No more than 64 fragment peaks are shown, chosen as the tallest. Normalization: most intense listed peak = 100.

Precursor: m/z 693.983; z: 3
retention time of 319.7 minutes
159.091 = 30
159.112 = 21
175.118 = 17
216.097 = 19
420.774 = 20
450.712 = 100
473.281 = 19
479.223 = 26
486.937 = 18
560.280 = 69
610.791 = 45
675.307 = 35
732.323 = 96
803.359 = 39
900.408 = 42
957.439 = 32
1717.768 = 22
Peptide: FGM[Oxidation]NDKVSVEGPAGDANAER
How sure: 90%
Molecular formula: C85H134N26O33S
Theoretical neutral mass: 2078.9327 Da
Intensity explained: 70%
Bond coverage: 7 of 19
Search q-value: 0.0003
Protein: MHD domain-containing protein (TRIADDRAFT_64000, B3RZ74)
Measured neutral mass: 2078.927 Da
Order not fixed by the main ion series: F1-E10, A16-E19
What each peak is: 450.712: y9^2, 732.323: y7, 560.280: y5, 900.408: y9, 803.359: y8, 675.307: y6, 957.439: y10, 479.223: y10^2, 175.118: y1

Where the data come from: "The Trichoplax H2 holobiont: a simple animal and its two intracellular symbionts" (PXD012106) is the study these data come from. The biological material was derived from Trichoplax sp. H2. Sample conditions: material: whole animals. The digesting enzyme was trypsin. How were the spectra acquired? On Q Exactive, using HCD.